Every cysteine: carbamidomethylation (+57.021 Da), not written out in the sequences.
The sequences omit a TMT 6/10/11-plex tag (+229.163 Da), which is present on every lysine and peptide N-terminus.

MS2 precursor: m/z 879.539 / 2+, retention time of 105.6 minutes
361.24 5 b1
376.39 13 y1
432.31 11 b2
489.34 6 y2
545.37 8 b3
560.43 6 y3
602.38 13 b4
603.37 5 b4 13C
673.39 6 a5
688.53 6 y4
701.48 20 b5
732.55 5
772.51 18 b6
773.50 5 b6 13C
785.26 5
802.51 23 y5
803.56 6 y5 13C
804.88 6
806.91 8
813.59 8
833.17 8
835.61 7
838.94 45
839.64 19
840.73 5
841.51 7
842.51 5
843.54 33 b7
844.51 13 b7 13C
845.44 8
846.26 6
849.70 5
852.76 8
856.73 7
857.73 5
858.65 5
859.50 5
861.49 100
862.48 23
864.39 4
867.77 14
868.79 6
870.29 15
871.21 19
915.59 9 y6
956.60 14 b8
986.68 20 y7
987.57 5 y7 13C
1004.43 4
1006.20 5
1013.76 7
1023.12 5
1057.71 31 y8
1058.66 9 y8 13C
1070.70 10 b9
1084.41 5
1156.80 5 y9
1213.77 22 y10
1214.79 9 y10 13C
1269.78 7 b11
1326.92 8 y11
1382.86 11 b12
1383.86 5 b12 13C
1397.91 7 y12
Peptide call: MALGVAAINQAIK (near certain)
Calculated monoisotopic mass: 1757.0639 Da; Intensity explained: 49%; Source protein: Ras GTPase-activating-like protein IQGAP3 (IQGAP3, Q86VI3); Organism: Homo sapiens; Precursor neutral mass: 1757.063 Da

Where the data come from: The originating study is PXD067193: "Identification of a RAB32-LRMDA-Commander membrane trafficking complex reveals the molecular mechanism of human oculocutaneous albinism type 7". Sample origin: Homo sapiens. Sample details: material: GFP-trap pulldown from cultured cells; treatment: GFP-trap pull-down; method: TMT 10plex, high-pH fractionated, SPS-MS3, Proteome Discoverer result file. Enzymatic digestion was performed using trypsin. Precursor fragmentation: CID. Fragment masses are of low resolution, good to about 0.5 m/z.